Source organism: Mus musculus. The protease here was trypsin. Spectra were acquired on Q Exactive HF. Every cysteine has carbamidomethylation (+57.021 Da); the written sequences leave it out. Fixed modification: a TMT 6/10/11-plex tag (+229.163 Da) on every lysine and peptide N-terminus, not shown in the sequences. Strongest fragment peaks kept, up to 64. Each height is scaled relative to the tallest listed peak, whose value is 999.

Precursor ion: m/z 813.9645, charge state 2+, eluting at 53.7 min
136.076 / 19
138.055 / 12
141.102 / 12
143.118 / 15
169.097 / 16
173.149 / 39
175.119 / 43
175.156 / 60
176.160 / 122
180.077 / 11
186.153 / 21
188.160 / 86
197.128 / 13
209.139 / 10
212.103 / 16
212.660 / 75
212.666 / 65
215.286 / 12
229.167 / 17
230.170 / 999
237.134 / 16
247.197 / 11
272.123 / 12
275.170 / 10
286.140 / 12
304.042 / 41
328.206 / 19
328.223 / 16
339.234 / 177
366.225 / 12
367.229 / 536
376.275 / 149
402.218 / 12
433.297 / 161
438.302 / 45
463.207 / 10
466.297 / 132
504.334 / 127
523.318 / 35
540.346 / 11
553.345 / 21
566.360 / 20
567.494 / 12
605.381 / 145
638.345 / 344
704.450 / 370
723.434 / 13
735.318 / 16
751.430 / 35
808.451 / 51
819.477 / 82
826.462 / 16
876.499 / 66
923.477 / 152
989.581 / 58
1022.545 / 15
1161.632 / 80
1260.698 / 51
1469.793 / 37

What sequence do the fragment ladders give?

A neutral mass of 1625.914 Da follows from the precursor at m/z 813.9645 with charge 2+.

y ladder as read from the C-terminus, with water plus a proton (19.018) as the base:
y1 376.275: +357.257 = K(+229.16)
y2 433.297: +57.022 = G
y3 504.334: +71.037 = A
y4 605.381: +101.047 = T
y5 704.450: +99.069 = V
y6 819.477: +115.027 = possibly D
y7 876.499: +57.022 = G
y8 989.581: +113.082 = L/I
y10 1161.632: +172.051 = perhaps D + G (order unknown)
y11 1260.698: +99.066 = V
End of the y ladder to MH+: 366.22 = H with the terminal +229.16

Start at 1.007 (a proton) and follow the b series from the N-terminus:
b1 367.229: +366.222 = H with the terminal +229.16
b2 466.297: +99.068 = V
b3 523.318: +57.021 = G
b4 638.345: +115.027 = D
b5 751.430: +113.085 = L/I
b6 808.451: +57.021 = G
b7 923.477: +115.026 = possibly D
b8 1022.545: +99.068 = V

What the steps support is HVGDLG[115.026 Da]VTAGK; they leave the rest open. Leu and Ile weigh the same, so both are written L.

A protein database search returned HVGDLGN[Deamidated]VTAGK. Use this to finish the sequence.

115.026 Da is N[Deamidated], whose residues add up to 115.027.
The whole peptide comes to 1625.914 Da, against 1625.914 measured.

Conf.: 99%
Peak assignments:
m/z 230.170: whole tag
m/z 367.229: b1
m/z 704.450: y5
m/z 638.345: b4
m/z 339.234: a1
m/z 433.297: y2
m/z 923.477: b7
m/z 376.275: y1
m/z 605.381: y4
m/z 466.297: b2
m/z 504.334: y3
m/z 819.477: y6
m/z 1161.632: y10
m/z 876.499: y7
m/z 989.581: y8
m/z 1260.698: y11
m/z 808.451: b6
m/z 438.302: a2
m/z 523.318: b3
m/z 751.430: b5
m/z 1022.545: b8
m/z 723.434: a5
m/z 286.140: GDL internal
m/z 272.123: VGD internal